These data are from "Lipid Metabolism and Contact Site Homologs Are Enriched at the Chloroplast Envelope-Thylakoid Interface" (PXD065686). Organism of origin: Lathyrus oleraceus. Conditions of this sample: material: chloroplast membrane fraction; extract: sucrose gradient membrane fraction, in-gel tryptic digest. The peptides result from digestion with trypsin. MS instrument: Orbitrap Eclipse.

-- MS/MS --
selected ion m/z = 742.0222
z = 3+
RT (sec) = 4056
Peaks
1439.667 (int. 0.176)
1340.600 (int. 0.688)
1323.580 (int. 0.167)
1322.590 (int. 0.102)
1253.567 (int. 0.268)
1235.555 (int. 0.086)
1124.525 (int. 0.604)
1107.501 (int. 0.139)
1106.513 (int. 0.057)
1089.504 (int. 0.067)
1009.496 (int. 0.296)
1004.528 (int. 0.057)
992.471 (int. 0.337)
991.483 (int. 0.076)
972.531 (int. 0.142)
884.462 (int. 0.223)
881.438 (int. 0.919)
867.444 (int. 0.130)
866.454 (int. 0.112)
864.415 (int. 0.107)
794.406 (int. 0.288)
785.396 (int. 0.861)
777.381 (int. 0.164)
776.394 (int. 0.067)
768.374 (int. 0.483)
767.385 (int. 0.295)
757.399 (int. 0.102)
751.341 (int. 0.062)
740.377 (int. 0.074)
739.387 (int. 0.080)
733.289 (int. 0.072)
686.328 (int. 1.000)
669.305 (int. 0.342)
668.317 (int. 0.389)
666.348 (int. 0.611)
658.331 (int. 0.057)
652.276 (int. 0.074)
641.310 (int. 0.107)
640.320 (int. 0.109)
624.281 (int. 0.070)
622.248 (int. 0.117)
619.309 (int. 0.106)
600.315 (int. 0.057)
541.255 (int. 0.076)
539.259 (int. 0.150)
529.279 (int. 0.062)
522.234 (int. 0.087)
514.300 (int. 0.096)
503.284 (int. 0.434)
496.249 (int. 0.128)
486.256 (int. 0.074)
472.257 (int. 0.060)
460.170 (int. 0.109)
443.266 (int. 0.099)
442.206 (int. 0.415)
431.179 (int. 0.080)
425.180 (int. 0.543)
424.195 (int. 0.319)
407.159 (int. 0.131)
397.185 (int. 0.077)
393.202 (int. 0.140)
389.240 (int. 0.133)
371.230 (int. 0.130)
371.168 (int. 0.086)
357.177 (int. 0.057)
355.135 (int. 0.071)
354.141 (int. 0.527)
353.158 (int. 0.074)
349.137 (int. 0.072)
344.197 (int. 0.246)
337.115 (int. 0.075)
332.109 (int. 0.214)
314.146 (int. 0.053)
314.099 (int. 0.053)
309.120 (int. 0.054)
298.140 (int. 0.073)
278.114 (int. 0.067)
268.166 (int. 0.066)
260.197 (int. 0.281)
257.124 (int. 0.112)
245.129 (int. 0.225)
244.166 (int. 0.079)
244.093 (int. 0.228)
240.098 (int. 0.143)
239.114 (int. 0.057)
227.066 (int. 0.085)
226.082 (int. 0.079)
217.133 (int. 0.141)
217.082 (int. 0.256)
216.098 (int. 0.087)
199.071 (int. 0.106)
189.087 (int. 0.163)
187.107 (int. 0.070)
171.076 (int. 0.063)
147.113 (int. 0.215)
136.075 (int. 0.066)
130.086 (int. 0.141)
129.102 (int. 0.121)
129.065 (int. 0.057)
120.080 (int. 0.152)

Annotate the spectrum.
imm(F) (120.080); y1-H2O (129.102); y1-NH3 (130.086); imm(Y) (136.075); y1 (147.113); internal VS (187.107); internal SE-CO (189.087); internal SE-H2O (199.071); internal QS (216.098); internal SE (217.082); internal PF-CO (217.133); b2-H2O (239.114); b2-NH3 (240.098); internal DQ (244.093); internal PF (245.129); b2 (257.124); y2 (260.197); internal YN (278.114); internal SED-H2O (314.099); internal QNA (314.146); internal SED (332.109); internal PFV (344.197); b3-H2O (353.158); b3-NH3 (354.141); internal NEL (357.177); b3 (371.168); y3-H2O (371.230); y3 (389.240); internal YNE (407.159); b4-H2O (424.195); b4-NH3 (425.180); internal VSED (431.179); b4 (442.206); internal PFVV (443.266); internal SEDQ (460.170); y4-NH3 (486.256); y8-H2O(2+) (496.249); y4 (503.284); b5-NH3 (522.234); b5 (539.259); a6 (658.331); y5 (666.348); b6-H2O (668.317); b6-NH3 (669.305); b6 (686.328); a7 (757.399); b7-H2O (767.385); b7-NH3 (768.374); y6-H2O (776.394); y6-NH3 (777.381); b7 (785.396); y6 (794.406); y7-NH3 (864.415); b8-H2O (866.454); b8-NH3 (867.444); y7 (881.438); b8 (884.462); y8-H2O (991.483); y8-NH3 (992.471); y8 (1009.496); y9-H2O (1106.513); y9-NH3 (1107.501); y9 (1124.525); y10-H2O (1235.555); y10 (1253.567); y11-H2O (1322.590); y11-NH3 (1323.580); y11 (1340.600); y12 (1439.667)

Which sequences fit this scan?
1. QQNAPFVVSEDQSQYNELK, 99%

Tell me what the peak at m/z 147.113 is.
Peak m/z 147.113 -> y1: the last residue (K), charge 1+.